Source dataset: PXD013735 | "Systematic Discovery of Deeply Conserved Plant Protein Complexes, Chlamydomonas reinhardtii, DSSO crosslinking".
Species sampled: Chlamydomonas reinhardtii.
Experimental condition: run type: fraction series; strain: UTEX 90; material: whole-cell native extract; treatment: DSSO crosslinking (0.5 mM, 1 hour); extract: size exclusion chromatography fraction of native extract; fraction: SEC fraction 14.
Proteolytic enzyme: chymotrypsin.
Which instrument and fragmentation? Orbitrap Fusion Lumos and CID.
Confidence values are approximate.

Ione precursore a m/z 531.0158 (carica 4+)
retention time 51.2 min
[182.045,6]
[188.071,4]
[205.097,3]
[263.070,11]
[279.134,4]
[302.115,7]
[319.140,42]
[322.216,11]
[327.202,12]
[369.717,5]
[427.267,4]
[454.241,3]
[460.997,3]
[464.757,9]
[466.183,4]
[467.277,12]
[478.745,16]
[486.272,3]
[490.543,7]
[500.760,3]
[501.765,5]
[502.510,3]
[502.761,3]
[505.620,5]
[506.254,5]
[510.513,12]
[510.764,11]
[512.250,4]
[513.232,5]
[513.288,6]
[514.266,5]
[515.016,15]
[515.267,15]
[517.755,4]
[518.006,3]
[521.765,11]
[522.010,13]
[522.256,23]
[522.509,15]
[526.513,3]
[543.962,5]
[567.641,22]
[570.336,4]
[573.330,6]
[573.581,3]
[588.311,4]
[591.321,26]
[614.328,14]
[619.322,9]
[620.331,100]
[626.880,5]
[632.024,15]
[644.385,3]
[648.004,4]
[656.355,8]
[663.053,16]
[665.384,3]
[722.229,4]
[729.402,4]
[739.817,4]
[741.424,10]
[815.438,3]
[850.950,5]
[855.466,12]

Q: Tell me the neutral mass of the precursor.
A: 2120.034 Da, where the mass equals 4 times (m/z − 1.00728).

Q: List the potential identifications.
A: DM(ox)SAADDFLNRPEVRKQL
Probability: 0.99

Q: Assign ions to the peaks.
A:
mz,ion
263.070,b2
322.216,y5^2
467.277,y11^3
505.620,y12^3
515.016,parent-CH4SO^4
515.267,parent-CH4SO^4 M+1
526.513,parent-H2O^4
543.962,y13^3
567.641,y14^3
570.336,y9^2
591.321,y15^3
620.331,y16^3
626.880,y10^2
722.229,b7
739.817,b13^2
815.438,y13^2
850.950,y14^2

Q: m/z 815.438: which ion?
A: The ion y13^2 gives the peak at m/z 815.438; it corresponds to the last 13 residues (DDFLNRPEVRKQL), charge 2+.

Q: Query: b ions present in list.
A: b2, b7 and b13.

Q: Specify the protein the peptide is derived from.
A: Carboxypeptidase (CHLRE_06g279400v5, A8J1Y2), residues 311 to 328.

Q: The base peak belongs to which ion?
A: The ion observed at m/z 620.331 is y16^3. It represents the last 16 residues (SAADDFLNRPEVRKQL), charge 3+.